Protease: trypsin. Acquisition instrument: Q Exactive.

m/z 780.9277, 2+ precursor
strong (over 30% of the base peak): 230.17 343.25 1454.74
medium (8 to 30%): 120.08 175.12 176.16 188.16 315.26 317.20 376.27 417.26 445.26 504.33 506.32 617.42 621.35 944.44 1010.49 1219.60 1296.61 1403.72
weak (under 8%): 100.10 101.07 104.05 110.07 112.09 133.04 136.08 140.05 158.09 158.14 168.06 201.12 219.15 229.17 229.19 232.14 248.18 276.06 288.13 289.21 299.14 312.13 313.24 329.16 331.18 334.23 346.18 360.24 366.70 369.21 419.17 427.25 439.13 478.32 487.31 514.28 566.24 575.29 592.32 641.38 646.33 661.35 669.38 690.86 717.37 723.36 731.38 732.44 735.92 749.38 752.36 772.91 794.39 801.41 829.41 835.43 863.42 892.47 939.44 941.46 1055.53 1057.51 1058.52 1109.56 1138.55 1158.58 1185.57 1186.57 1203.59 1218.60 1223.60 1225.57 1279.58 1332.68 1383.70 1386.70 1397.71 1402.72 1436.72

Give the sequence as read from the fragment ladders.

The precursor, m/z 780.9277 with charge state 2+, has neutral mass 1559.841 Da.

y ions in order from the C-terminus, measured from water plus a proton (19.018):
y1 376.27: +357.25 = K(+229.16)
y2 504.33: +128.06 = Q
y3 617.42: +113.09 = L/I
y4 732.44: +115.02 = D
y5 892.47: +160.03 = C(+57.02)
y6 1055.53: +163.06 = Y
y7 1218.60: +163.07 = Y
The last y ion falls 342.25 short of MH+, which corresponds to L/I with the terminal +229.16

b-ion series, N-terminus onward, starting at 1.007 (a proton):
b1 343.25: +342.24 = L/I with the terminal +229.16
b2 506.32: +163.07 = Y
b3 669.38: +163.06 = Y
b4 829.41: +160.03 = C(+57.02)
b5 944.44: +115.03 = D
b6 1057.51: +113.07 = L/I
b7 1185.57: +128.06 = Q
Beyond the last b ion, up to the whole peptide (MH+, less water): 357.27 = K(+229.16)

The matching sequence is (+229.16)-LYYC(+57.02)DLQK(+229.16), which has a calculated mass of 1559.842 Da. The masses do not tell L from I, so that choice is not read from the ladders.

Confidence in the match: 99%
Interpreted peaks:
376.27,y(1) +K(+229.16)
504.33,y(2) +Q
617.42,y(3) +L
732.44,y(4) +D
892.47,y(5) +C(+57.02)
1055.53,y(6) +Y
1218.60,y(7) +Y
343.25,b(1) +(+229.16)-L
506.32,b(2) +Y
669.38,b(3) +Y
829.41,b(4) +C(+57.02)
944.44,b(5) +D
1057.51,b(6) +L
1185.57,b(7) +Q
487.31,y(2)-NH3
315.26,a(1)
478.32,a(2)
641.38,a(3)
801.41,a(4)
439.13,internal-YC(+57.02)D
101.07,imm. Q
133.04,imm. C(cam)
136.08,imm. Y
230.17,whole tag